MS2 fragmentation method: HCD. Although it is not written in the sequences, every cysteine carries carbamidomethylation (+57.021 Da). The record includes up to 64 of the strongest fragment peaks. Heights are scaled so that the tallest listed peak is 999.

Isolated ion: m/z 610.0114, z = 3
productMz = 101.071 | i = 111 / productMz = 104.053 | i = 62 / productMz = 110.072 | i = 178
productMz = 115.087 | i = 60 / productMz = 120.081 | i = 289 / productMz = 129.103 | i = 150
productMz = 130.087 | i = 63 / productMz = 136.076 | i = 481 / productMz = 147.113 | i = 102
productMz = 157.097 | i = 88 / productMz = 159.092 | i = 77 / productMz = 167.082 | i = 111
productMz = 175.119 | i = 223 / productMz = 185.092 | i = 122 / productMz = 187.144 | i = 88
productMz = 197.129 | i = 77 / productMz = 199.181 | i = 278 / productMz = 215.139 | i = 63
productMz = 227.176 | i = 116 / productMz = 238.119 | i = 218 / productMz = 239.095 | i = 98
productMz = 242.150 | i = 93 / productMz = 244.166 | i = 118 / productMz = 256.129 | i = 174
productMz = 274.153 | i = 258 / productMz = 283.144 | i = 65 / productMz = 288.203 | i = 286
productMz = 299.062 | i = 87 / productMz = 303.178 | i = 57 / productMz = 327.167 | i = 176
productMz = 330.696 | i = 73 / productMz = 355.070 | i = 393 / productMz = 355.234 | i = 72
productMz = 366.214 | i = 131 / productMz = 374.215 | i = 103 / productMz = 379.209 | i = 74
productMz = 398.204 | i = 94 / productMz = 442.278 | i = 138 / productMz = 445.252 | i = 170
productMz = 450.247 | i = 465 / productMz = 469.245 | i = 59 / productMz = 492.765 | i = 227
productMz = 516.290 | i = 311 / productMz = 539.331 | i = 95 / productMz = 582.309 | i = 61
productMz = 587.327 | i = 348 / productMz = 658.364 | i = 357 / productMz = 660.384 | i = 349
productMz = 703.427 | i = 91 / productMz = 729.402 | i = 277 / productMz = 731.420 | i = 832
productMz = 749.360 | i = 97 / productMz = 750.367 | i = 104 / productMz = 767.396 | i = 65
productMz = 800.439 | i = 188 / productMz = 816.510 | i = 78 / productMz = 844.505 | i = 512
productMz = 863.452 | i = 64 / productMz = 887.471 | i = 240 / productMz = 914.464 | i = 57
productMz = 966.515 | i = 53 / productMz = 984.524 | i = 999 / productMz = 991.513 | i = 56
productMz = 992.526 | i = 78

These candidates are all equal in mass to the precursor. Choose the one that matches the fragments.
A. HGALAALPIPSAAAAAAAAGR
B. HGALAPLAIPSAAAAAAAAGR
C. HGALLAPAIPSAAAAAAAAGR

Best fit: B
Per candidate, the matched b and y ions number 17 for A, 20 for B and 18 for C.

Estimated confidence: 99%
Fragment ions: 110.072 [Imm-H] | 157.097 [int. PS-CO] | 167.082 [int. PS-H2O] | 175.119 [y1] | 185.092 [int. PS] | 238.119 [int. PSA-H2O] | 242.150 [int. GAL] | 256.129 [int. PSA] | 274.153 [b6++] | 303.178 [y3] | 327.167 [int. PSAA] | 330.696 [b7++] | 366.214 [b8++] | 374.215 [y4] | 379.209 [b4] | 398.204 [int. PSAAA] | 445.252 [y5] | 450.247 [b5] | 469.245 [int. PSAAAA] | 492.765 [y12++] | 516.290 [y6] | 587.327 [y7] | 658.364 [y8] | 660.384 [b7] | 703.427 [a8] | 729.402 [y9] | 731.420 [b8] | 800.439 [y10] | 816.510 [a9] | 844.505 [b9] | 887.471 [y11] | 966.515 [y12-H2O] | 984.524 [y12]